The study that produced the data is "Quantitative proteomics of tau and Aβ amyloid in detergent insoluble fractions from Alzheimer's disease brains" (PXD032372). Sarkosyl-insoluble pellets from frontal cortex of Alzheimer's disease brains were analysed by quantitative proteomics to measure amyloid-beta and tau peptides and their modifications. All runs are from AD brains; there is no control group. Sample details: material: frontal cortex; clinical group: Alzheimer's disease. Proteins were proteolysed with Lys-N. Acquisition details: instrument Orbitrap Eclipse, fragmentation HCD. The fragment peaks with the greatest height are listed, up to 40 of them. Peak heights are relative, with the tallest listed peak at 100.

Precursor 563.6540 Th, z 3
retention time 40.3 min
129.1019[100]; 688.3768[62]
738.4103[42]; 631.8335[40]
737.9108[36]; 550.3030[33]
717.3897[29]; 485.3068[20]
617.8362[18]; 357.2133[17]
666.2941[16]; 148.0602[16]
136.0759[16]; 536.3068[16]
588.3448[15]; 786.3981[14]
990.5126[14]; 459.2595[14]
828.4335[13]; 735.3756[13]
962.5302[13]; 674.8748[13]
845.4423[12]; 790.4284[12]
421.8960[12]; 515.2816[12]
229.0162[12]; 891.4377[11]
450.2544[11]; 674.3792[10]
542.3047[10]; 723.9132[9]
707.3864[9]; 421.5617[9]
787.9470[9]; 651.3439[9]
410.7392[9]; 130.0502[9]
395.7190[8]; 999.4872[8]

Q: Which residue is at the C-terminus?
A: The residue is proline (P).

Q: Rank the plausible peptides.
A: KDIKPAATHHYLVVP [almost certain]

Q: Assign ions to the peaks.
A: 357.2133: b3 | 485.3068: b4 | 550.3030: b10(2+) | 631.8335: b11(2+) | 688.3768: b12(2+) | 737.9108: b13(2+) | 136.0759: imm(Y) | 738.4103: b13(2+) M+1

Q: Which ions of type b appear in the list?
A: b3, b4, b10, b11, b12 and b13.

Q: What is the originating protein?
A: Adenosine 5'-monophosphoramidase HINT3 (HINT3, Q9NQE9), residues 75 to 89.

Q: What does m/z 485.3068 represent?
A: That's b4 at m/z 485.3068, in other words the first 4 residues (KDIK), charge 1+.

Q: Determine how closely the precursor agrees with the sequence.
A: The theoretical m/z is 563.6543, which gives an error of -0.5 ppm.